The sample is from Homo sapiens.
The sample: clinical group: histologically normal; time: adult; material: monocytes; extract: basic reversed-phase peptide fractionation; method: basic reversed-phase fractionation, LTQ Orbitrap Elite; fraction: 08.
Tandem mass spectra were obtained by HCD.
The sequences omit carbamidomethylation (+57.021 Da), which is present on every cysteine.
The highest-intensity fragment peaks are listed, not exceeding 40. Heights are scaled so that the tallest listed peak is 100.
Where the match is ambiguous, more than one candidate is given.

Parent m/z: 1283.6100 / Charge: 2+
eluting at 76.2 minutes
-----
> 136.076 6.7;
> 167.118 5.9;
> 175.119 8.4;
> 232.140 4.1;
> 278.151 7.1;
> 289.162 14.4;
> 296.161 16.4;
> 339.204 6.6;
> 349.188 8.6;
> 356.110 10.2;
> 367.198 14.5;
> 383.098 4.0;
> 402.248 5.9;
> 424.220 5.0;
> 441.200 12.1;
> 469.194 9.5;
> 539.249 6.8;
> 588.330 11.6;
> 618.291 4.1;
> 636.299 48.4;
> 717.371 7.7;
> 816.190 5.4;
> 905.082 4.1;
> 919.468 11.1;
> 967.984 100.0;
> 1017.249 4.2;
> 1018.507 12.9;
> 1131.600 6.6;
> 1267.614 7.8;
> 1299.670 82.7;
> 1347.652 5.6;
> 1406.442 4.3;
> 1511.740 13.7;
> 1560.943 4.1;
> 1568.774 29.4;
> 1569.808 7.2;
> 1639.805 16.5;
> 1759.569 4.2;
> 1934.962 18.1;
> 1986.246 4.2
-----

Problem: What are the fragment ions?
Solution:
175.119 y(1) +R
232.140 y(2) +G
289.162 y(3) +G
402.248 y(4) +L
588.330 y(5) +W
717.371 y(6) +E
1018.507 y(9) +TAE
1299.670 y(12) +PAL
1511.740 y(14) +PD
1568.774 y(15) +G
1639.805 y(16) +A
919.468 y(18)^2 +PT
1934.962 y(19) +P
967.984 y(19)^2
356.110 b(3) +(-17.03)-QED
469.194 b(4) +L
441.200 a(4)
278.151 int. PPT-18
296.161 int. PPT
367.198 int. PPTA
424.220 int. PPTAG
539.249 int. PTAGPD
136.076 imm. Y

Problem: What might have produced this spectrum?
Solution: (-17.03)-QEDLYPPTAGPDPALTAEEWLGGR, high

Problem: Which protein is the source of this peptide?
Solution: Coronin-1A (CORO1A, P31146), residues 360 to 383.